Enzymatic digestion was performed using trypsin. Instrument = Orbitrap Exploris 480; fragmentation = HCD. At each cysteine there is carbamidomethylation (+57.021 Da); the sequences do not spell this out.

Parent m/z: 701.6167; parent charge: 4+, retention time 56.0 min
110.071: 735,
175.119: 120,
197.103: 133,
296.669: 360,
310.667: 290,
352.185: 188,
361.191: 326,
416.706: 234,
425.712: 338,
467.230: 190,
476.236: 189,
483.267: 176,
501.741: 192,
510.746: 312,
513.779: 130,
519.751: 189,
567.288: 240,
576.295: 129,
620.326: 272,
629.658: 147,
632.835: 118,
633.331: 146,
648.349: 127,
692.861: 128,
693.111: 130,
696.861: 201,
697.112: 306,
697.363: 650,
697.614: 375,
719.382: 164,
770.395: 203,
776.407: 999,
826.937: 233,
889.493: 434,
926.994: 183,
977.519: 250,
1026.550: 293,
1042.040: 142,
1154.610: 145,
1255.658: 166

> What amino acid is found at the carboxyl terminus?
R (arginine).

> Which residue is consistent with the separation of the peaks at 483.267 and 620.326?
The step is 137.059; histidine (H) has residue mass 137.059 and matches it.

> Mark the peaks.
  110.071 imm H
  175.119 y1
  197.103 b2-NH3
  310.667 b6 2+
  352.185 b7-H2O 2+
  361.191 b7 2+
  416.706 b8-H2O 2+
  425.712 b8 2+
  467.230 b9-H2O 2+
  476.236 b9 2+
  483.267 b5
  510.746 b10-H2O 2+
  513.779 y9 2+
  519.751 b10 2+
  567.288 b11-H2O 2+
  576.295 b11 2+
  620.326 b6
  632.835 b12 2+
  633.331 b12 2+ isotope
  648.349 y5
  696.861 y12 2+
  697.112 parent-H2O 4+
  697.363 parent-NH3 4+
  697.614 parent-NH3 4+ isotope
  719.382 y6
  770.395 y13 2+
  776.407 y7
  826.937 y14 2+
  889.493 y8
  926.994 y16 2+
  977.519 y17 2+
  1026.550 y9
  1042.040 y18 2+
  1154.610 y10
  1255.658 y11

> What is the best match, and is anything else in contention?
GRPATHTETSILFHTQHLGAMLTQR
Estimated probability: 0.99

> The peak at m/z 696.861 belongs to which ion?
Assignment for m/z 696.861: y12 2+, i.e. the last 12 residues (HTQHLGAMLTQR), charge 2+.

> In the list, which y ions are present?
y1, y5, y6, y7, y8, y9, y10, y11, y12, y13, y14, y16, y17 and y18.

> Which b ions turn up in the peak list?
b5, b6, b7, b8, b9, b10, b11 and b12.